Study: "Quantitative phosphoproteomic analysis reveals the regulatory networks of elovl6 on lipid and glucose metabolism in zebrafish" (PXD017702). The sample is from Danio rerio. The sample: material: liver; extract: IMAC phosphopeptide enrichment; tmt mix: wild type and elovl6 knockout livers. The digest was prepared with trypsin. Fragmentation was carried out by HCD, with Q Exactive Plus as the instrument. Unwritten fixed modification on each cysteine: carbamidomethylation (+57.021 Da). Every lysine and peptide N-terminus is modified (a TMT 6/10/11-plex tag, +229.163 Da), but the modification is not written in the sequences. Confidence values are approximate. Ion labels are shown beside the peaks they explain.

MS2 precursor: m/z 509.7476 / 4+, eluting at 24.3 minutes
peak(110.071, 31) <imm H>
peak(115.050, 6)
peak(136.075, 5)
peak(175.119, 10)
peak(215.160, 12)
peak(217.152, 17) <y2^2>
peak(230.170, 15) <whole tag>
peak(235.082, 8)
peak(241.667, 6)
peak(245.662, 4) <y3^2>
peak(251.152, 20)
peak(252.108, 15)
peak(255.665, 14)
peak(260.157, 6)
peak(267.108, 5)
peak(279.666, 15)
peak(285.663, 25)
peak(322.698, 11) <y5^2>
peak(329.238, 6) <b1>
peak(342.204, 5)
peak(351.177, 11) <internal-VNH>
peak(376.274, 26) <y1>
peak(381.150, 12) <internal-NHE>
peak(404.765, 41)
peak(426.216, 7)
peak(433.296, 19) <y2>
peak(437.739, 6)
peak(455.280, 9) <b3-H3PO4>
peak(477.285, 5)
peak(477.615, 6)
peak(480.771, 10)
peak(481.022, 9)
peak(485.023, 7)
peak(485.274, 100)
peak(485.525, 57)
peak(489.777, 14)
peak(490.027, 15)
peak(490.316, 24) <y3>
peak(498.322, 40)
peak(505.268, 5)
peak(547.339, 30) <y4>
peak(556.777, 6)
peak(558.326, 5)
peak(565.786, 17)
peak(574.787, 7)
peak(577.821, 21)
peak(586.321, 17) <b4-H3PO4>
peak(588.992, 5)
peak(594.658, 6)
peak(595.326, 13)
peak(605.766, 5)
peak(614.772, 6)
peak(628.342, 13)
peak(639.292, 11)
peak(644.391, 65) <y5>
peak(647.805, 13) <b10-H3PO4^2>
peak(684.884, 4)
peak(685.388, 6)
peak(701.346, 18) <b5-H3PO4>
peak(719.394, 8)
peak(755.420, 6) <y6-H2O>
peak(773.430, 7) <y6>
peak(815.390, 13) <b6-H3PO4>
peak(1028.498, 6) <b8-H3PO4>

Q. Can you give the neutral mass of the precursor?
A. Neutral mass: 2034.961 Da; formula: (m/z − 1.00728) × 4.

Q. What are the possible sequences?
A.
1. VGS(ph)MDNVNHEPGGGK (confidence 99%)

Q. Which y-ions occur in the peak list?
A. y1, y2, y3, y4, y5 and y6.

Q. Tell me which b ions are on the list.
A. b1.